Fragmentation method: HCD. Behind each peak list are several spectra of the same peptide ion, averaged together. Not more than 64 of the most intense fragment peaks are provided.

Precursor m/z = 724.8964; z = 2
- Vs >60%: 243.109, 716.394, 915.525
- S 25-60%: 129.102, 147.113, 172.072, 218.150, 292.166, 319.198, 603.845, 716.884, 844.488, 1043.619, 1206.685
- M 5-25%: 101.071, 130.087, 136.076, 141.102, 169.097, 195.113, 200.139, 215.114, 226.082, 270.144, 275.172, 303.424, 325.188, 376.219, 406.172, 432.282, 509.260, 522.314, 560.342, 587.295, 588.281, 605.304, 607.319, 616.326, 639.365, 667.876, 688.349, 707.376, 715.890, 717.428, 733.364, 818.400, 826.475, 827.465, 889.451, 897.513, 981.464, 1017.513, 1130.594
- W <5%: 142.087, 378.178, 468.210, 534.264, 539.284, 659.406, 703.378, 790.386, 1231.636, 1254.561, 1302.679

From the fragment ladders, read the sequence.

The uncharged mass of the precursor at m/z 724.8964 (2+) is 1447.778 Da.

The y series goes from the C-terminus, and its starting value is water plus a proton (19.018):
y1 147.113: +128.095 = K
y2 218.150: +71.037 = A
y3 319.198: +101.048 = T
y4 432.282: +113.084 = L/I
y5 560.342: +128.060 = Q
y6 659.406: +99.064 = V
y8 844.488: +185.082 = a gap, perhaps A + N, or G + Q
y9 915.525: +71.037 = A
y10 1043.619: +128.094 = K
y11 1206.685: +163.066 = Y
From the last y ion to the whole peptide (MH+): 242.10 = a gap, perhaps N + Q

Beginning at a proton (1.007), read the b ions from the N-terminus:
b2 172.072: +171.065 = a gap, perhaps G + N
b3 243.109: +71.037 = A
b4 406.172: +163.063 = Y
b5 534.264: +128.092 = K
b6 605.304: +71.040 = A
b7 733.364: +128.060 = Q
b8 790.386: +57.022 = G
b9 889.451: +99.065 = V
b10 1017.513: +128.062 = Q
b11 1130.594: +113.081 = L/I
b12 1231.636: +101.042 = T
b13 1302.679: +71.043 = A
Delta mass, final b ion to full peptide (MH+ minus water): 128.10 = K

These singly charged ions give only part of the sequence: {171.065}AYKAQGVQLTAK. Leu and Ile weigh the same, so both are written L.

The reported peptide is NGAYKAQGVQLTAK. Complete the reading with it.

NG weighs 171.064, for the gap of 171.065.
The whole peptide comes to 1447.778 Da, against 1447.778 measured.

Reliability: almost certain
Peak assignments: 147.113 y1, 218.150 y2, 319.198 y3, 432.282 y4, 560.342 y5, 659.406 y6, 844.488 y8, 915.525 y9, 1043.619 y10, 522.314 y10²⁺, 1206.685 y11, 603.845 y11²⁺, 639.365 y12²⁺, 667.876 y13²⁺, 172.072 b2, 243.109 b3, 406.172 b4, 534.264 b5, 605.304 b6, 733.364 b7, 790.386 b8, 889.451 b9, 1017.513 b10, 509.260 b10²⁺, 1130.594 b11, 1231.636 b12, 616.326 b12²⁺, 1302.679 b13, 129.102 y1-H2O, 130.087 y1-NH3, 200.139 y2-H2O, 826.475 y8-H2O, 827.465 y8-NH3, 897.513 y9-H2O, 226.082 b3-NH3, 587.295 b6-H2O, 588.281 b6-NH3, 607.319 b12-H2O²⁺, 215.114 a3, 378.178 a4, 715.890 prec-H2O²⁺, 292.166 int YK, 101.071 immonium Q, 136.076 immonium Y